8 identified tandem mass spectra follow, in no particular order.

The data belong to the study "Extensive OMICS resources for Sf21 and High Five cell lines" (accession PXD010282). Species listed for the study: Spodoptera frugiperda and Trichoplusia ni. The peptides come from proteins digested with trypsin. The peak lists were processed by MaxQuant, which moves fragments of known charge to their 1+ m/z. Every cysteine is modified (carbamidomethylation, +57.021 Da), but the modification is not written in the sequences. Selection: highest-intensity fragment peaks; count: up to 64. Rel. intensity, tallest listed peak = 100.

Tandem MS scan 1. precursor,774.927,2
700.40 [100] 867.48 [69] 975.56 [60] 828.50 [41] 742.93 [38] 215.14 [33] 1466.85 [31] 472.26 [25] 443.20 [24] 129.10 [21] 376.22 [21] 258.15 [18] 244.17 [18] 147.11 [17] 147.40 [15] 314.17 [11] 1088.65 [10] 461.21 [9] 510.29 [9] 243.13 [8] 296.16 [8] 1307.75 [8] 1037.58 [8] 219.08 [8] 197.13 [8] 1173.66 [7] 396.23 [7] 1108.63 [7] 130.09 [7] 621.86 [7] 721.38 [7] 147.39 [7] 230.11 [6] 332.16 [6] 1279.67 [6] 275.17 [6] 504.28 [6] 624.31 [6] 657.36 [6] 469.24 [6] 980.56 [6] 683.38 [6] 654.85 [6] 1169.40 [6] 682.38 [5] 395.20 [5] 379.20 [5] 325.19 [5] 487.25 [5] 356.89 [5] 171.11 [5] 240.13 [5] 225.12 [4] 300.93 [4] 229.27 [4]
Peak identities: y1-H2O at 129.10 | y1-NH3 at 130.09 | y1 at 147.11 | internal PV at 197.13 | a2 at 215.14 | internal AM[+15.9949] at 219.08 | b2-H2O at 225.12 | internal QT at 230.11 | b2 at 243.13 | y2-NH3 at 258.15 | y2 at 275.17 | b3-H2O at 296.16 | b3 at 314.17 | internal PVQ at 325.19 | internal LAM[+15.9949] at 332.16 | y3 at 376.22 | b4-H2O at 443.20 | b4 at 461.21 | y4-NH3 at 487.25 | y4 at 504.28 | b5-CH4SO at 510.29 | b6-CH4SO at 657.36 | y6-H2O at 682.38 | y6-NH3 at 683.38 | y6 at 700.40 | p-CH4SO 2+ at 742.93 | y7 at 828.50 | y8 at 975.56 | y9 at 1088.65
Possible identities: {"ELAM[+15.9949]LFKPVQTQK": "99%"}
PTMs: oxidation on M4 | Chemical formula: C70H117N17O20S | Intensity explained: 64% | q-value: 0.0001

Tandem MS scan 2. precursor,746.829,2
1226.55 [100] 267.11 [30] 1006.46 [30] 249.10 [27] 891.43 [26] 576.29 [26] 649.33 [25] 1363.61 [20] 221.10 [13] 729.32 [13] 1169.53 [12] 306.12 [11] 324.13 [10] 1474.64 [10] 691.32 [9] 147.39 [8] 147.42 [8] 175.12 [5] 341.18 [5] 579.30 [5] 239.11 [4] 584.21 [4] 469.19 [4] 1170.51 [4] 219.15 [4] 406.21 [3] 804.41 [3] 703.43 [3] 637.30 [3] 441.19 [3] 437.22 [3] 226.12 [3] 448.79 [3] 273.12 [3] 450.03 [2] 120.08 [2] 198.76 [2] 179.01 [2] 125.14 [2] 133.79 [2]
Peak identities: y1 at 175.12 | a2 at 239.11 | b2-H2O at 249.10 | b2 at 267.11 | b3-H2O at 306.12 | b3 at 324.13 | y8-H2O 2+ at 437.22 | b4-H2O at 469.19 | y5 at 576.29 | b5-H2O at 584.21 | y6 at 691.32 | y7 at 804.41 | y8 at 891.43 | y9 at 1006.46 | y10 at 1169.53 | y11 at 1226.55 | y12 at 1363.61
Possible identities: {"EHGYDSIDCGIAR": "99%"}
PTMs: only the fixed ones | Chemical formula: C61H93N19O23S | Intensity explained: 72% | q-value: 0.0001

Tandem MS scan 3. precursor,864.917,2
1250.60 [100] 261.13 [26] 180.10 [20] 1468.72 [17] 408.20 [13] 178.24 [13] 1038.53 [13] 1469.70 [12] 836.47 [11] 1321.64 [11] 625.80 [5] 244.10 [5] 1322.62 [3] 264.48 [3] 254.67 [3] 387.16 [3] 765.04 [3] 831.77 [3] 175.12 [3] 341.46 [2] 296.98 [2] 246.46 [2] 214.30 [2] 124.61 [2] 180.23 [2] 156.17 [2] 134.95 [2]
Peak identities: y1 at 175.12 | b2 at 261.13 | b3 at 408.20 | y11 2+ at 625.80 | y7 at 836.47 | y9 at 1038.53 | y11 at 1250.60 | y12 at 1321.64 | y13 at 1468.72
Possible identities: {"LM[+15.9949]FAPDSDQLAYSVR": "90%"}
PTMs: oxidation on M2 | Chemical formula: C76H117N19O25S | Intensity explained: 70% | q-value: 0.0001 | Protein's organism: Trichoplusia ni

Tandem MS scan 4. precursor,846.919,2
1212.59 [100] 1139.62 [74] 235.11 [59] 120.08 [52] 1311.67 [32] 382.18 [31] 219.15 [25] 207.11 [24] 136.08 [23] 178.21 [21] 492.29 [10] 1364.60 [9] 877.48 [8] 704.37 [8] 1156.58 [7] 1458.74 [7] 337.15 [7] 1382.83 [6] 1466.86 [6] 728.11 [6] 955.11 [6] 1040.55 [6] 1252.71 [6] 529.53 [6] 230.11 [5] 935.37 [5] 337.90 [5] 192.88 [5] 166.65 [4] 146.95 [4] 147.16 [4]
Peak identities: immonium F at 120.08 | immonium Y at 136.08 | a2 at 207.11 | b2 at 235.11 | b3 at 382.18 | y4 at 492.29 | y8 at 877.48 | y9 at 1040.55 | y11 at 1212.59 | y12 at 1311.67 | y13 at 1458.74
Possible identities: {"YAFVGDYSGQITMLK": "90%"}
PTMs: none | Chemical formula: C78H117N17O23S | Intensity explained: 62% | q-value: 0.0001

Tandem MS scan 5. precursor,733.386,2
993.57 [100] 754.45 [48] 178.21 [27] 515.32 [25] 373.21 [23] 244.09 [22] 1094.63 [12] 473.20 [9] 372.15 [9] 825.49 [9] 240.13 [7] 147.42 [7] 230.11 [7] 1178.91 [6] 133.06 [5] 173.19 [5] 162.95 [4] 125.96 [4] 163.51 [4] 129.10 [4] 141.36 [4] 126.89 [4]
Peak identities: y1-H2O at 129.10 | internal QT at 230.11 | internal PAA at 240.13 | b2 at 244.09 | b3 at 372.15 | b4 at 473.20 | y5 at 515.32 | y8 at 754.45 | y9 at 825.49 | y11 at 993.57 | y12 at 1094.63
Possible identities: {"DQQTPAAPAAPVATK": "90%"}
PTMs: none | Chemical formula: C63H104N18O22 | Intensity explained: 73% | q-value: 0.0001 | Protein's organism: Trichoplusia ni

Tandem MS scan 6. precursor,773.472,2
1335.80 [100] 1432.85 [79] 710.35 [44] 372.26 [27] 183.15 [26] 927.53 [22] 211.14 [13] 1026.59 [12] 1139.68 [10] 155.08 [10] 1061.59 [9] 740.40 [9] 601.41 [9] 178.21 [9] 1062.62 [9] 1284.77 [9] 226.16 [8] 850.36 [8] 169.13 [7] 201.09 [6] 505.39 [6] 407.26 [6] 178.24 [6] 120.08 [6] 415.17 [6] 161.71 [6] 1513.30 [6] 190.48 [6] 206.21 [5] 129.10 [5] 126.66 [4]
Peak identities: y1-H2O at 129.10 | a2 at 183.15 | b2 at 211.14 | internal PK at 226.16 | y3 at 372.26 | b6-H2O at 601.41 | y9 at 927.53 | y10 at 1026.59 | y11 at 1139.68 | y13 at 1335.80 | y14 at 1432.85
Possible identities: {"LPPVLVGVLGNDPKK": "90%"}
PTMs: none | Chemical formula: C72H124N18O19 | Intensity explained: 64% | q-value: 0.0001 | Protein's organism: Trichoplusia ni

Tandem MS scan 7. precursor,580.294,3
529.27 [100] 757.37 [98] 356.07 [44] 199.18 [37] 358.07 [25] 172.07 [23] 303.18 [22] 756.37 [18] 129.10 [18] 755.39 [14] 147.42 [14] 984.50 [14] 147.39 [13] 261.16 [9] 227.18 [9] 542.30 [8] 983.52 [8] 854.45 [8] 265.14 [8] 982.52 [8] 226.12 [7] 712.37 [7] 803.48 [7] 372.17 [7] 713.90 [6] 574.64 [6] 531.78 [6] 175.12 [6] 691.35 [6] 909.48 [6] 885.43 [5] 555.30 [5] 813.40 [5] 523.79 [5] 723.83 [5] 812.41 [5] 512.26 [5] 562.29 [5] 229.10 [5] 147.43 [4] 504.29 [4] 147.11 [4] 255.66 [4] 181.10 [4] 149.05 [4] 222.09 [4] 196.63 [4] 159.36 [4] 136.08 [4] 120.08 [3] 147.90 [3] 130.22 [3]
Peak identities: immonium F at 120.08 | b2 at 172.07 | y1 at 175.12 | internal QP at 226.12 | internal PM at 229.10 | y4 2+ at 265.14 | y2 at 303.18 | internal FSH at 372.17 | y4 at 529.27 | b7 at 755.39 | y6 at 757.37 | b8 at 854.45 | y7 at 885.43 | b9 at 982.52 | b9 iso1 at 983.52 | y8 at 984.50
Possible identities: {"GNVFSHIVQPMPEQR": "99%"}
PTMs: none | Chemical formula: C76H119N23O22S | Intensity explained: 51% | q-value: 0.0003 | Protein's organism: Trichoplusia ni

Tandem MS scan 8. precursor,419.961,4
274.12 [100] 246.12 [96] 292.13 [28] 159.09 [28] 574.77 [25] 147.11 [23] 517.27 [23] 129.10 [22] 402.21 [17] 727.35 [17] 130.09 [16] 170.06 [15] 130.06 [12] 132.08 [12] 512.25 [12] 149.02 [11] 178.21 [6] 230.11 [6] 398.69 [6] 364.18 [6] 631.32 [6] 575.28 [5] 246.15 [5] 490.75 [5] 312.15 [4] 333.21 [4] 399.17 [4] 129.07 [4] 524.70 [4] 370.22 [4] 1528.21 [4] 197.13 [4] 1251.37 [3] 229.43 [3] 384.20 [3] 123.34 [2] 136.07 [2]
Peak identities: y1-H2O at 129.10 | y1-NH3 at 130.09 | y1 at 147.11 | immonium W at 159.09 | y3 at 333.21 | b3-NH3 at 399.17 | b4-NH3 at 512.25 | y9 2+ at 517.27 | y10 2+ at 574.77 | y11 2+ at 631.32
Possible identities: {"WTQLDGDRKEDSVK": "90%"}
PTMs: none | Chemical formula: C71H113N21O26 | Intensity explained: 30% | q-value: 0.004 | Protein's organism: Trichoplusia ni